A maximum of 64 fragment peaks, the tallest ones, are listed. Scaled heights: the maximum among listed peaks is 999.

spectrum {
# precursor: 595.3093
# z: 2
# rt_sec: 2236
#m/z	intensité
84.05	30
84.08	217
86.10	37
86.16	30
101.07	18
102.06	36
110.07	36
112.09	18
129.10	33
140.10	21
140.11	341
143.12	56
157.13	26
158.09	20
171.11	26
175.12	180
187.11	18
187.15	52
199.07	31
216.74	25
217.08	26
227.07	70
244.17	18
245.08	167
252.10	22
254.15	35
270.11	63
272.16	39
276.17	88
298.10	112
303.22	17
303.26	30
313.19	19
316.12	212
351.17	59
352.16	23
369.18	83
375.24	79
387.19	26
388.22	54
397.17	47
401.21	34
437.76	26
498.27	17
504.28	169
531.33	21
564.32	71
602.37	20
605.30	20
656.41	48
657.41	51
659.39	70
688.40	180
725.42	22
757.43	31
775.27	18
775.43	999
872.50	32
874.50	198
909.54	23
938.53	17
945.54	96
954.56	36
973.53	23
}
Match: EDAVSK[Propionyl]EVTR, 90%
Molecular formula: C49H84N14O20 | Calculated monoisotopic mass: 1188.5986 Da | Share of listed intensity explained: 64% | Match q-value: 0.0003 | Protein's organism: Homo sapiens | Measured neutral mass: 1188.604 Da
What each peak is: y1 175.12, y2 276.17, y3 375.24, y4 504.28, y5 688.40, y6 775.43, y6++ 388.22, y7 874.50, y7++ 437.76, y8 945.54, b2 245.08, b3 316.12, y1-NH3 158.09, y6-H2O 757.43, b2-H2O 227.07, b3-H2O 298.10, b4-H2O 397.17, a1 102.06, a2 217.08, AV-CO internal 143.12, AV internal 171.11, VS internal 187.11, SK[Propionyl]-CO internal 244.17, SK[Propionyl]-H2O internal 254.15, SK[Propionyl] internal 272.16, SK[Propionyl]E internal 401.21, immonium E-H2O 84.05, immonium R-NH3 112.09

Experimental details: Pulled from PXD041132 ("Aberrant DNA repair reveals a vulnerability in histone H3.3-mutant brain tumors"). The sample was prepared from Homo sapiens. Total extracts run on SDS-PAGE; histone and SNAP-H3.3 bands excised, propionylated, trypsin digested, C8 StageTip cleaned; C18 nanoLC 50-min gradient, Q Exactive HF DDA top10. Recorded for this sample: strain: U2OS; material: cells (histone gel bands from total extract). Proteolytic enzyme: trypsin. MS2 spectra: HCD, acquired on Q Exactive HF.